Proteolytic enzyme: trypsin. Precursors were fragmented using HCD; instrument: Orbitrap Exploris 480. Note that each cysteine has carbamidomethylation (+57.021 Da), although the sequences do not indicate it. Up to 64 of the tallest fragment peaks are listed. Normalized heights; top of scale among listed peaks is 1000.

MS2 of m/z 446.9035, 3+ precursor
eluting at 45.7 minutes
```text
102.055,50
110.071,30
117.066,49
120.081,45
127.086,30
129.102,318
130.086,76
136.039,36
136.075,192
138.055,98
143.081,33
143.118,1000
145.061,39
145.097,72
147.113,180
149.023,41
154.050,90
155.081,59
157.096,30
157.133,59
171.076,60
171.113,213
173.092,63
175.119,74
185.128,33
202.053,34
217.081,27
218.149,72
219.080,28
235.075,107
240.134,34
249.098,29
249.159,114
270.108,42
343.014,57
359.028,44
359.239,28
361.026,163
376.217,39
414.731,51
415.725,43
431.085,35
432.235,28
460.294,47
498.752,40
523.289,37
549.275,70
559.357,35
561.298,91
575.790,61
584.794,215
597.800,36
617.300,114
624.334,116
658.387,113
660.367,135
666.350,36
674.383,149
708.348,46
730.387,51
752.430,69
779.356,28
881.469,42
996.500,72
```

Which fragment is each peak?
y1+ +K = 147.113, y2+ +A = 218.149, y3++ +A = 145.097, y4+ +S = 376.217, y5+ +F = 523.289, y6+ +T = 624.334, y7+ +K = 752.430, y8+ +E = 881.469, y9+ +D = 996.500, y9++ = 498.752, y10++ +T = 549.275, y11++ +A = 584.794, b2+ +GI = 171.113, y1-H2O+ = 129.102, y1-NH3+ = 130.086, y8-H2O++ = 432.235, y11-H2O++ = 575.790, a2+ = 143.118, int AA = 143.081, int AT-H2O = 155.081, int IA-CO = 157.133, int AT = 173.092, int IA = 185.128, int TD = 217.081, immonium E = 102.055, immonium F = 120.081

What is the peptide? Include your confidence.
  GIATDEKTFSAAK [firm, 99%]

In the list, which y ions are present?
y1, y2, y3, y4, y5, y6, y7, y8, y9, y10 and y11.

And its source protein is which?
3-hydroxybutyryl-CoA dehydrogenase (hbdA, Q1MB75, Rhizobium johnstonii), residues 158 to 170 (not unique: other genes encoding it, 4).

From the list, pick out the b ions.
b2.

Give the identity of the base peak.
Assignment for m/z 143.118: a2+, i.e. the first 2 residues (GI), charge 1+, minus CO.